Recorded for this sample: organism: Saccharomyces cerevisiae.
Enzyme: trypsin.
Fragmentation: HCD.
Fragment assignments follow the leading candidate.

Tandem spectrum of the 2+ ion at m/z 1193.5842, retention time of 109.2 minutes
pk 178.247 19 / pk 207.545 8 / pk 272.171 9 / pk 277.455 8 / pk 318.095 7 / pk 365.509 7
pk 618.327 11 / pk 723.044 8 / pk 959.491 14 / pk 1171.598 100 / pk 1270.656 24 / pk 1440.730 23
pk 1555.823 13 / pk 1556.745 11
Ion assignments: 1171.598 -> y10+, 1270.656 -> y11+, 1555.823 -> y14+, 618.327 -> y5+, 318.095 -> b3+
Candidate peptides:
1. SDDVEATLDGLVPDLLDENISR	low
Observed mass: 2385.154 Da